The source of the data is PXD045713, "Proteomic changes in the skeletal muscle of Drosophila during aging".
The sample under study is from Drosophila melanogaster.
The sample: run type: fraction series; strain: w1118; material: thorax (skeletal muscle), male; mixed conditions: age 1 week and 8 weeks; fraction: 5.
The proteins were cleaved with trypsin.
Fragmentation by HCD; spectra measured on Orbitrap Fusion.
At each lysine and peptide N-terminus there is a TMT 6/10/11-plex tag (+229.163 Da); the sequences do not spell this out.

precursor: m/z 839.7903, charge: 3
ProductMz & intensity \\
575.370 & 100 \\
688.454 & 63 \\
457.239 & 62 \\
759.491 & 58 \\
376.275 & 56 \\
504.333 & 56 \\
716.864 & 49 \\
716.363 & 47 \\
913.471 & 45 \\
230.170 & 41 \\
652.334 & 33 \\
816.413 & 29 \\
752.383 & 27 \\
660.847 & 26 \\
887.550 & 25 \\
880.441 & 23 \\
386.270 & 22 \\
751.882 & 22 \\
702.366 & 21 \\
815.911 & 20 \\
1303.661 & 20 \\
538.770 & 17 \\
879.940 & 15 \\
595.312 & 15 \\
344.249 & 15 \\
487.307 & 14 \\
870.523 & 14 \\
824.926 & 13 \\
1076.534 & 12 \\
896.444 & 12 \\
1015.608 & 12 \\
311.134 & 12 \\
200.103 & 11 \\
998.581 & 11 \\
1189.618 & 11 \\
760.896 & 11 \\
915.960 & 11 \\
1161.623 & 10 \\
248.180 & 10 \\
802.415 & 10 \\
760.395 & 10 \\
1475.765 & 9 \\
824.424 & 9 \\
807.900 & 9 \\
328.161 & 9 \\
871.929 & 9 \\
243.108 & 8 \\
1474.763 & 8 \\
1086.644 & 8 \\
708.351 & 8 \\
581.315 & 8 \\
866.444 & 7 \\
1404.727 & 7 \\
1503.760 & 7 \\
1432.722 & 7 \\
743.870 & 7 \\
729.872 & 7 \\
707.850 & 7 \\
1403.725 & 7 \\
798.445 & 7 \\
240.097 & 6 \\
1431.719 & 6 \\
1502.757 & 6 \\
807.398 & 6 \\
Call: RPWEDYLNQAQQALAQK (prob. 99%)
Modifications: only the fixed ones
Monoisotopic mass: 2516.3542 Da
Backbone bonds with an ion: 14 of 16
Protein match: Uncharacterized protein, isoform G (Dmel\CG12065, A0A6H2EDG9)
Location: 554-570
Precursor neutral mass: 2516.349 Da
Stretches of unproven order: P2-E4
Peak identities: {"376.275": "y_1", "504.333": "y_2", "575.370": "y_3", "688.454": "y_4", "759.491": "y_5", "887.550": "y_6", "1015.608": "y_7", "1086.644": "y_8", "386.270": "b_1", "798.445": "b_4", "913.471": "b_5", "457.239": "b_5^2", "1076.534": "b_6", "538.770": "b_6^2", "1189.618": "b_7", "595.312": "b_7^2", "1303.661": "b_8", "652.334": "b_8^2", "1431.719": "b_9", "716.363": "b_9^2", "1502.757": "b_10", "751.882": "b_10^2", "815.911": "b_11^2", "879.940": "b_12^2", "487.307": "y_2-NH3", "870.523": "y_6-NH3", "998.581": "y_7-NH3", "896.444": "b_5-NH3", "707.850": "b_9-NH3^2", "807.398": "b_11-NH3^2", "1161.623": "a_7", "1403.725": "a_9", "1474.763": "a_10", "200.103": "internal QA", "243.108": "internal NQ", "328.161": "internal QAQ", "230.170": "intact tag", "708.351": "b_9-NH3^2+i", "716.864": "b_9^2+i", "752.383": "b_10^2+i", "807.900": "b_11-NH3^2+i", "816.413": "b_11^2+i", "880.441": "b_12^2+i", "1404.727": "a_9+i", "1432.722": "b_9+i", "1475.765": "a_10+i", "1503.760": "b_10+i"}